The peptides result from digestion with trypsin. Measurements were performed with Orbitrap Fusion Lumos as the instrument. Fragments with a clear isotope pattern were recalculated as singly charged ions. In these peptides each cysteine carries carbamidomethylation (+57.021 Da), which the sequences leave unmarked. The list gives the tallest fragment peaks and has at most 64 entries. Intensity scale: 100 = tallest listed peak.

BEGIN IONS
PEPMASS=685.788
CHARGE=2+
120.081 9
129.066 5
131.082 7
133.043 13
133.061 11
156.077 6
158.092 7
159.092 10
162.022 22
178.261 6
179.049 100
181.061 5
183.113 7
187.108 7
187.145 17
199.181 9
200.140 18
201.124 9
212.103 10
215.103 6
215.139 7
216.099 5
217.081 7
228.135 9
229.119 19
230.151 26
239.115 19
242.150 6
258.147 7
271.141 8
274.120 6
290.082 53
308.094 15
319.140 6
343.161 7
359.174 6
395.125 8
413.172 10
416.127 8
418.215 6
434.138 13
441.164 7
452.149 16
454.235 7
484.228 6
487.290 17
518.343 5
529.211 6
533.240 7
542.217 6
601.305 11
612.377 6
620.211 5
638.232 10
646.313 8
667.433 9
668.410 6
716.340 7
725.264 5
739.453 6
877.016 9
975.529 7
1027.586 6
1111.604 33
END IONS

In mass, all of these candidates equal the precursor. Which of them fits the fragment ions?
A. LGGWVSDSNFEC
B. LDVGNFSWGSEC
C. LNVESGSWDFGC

B (LDVGNFSWGSEC).

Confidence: 99%
Peak identities: F immonium at 120.081; C(cam) immonium at 133.043; W immonium at 159.092; y1 at 179.049; a2 at 201.124; b2 at 229.119; int VGN at 271.141; y2-H2O at 290.082; y2 at 308.094; int GNF at 319.140; y3 at 395.125; y4-H2O at 434.138; y4 at 452.149; y5-H2O at 620.211; y5 at 638.232; b6 at 646.313; b7-NH3 at 716.340; y6 at 725.264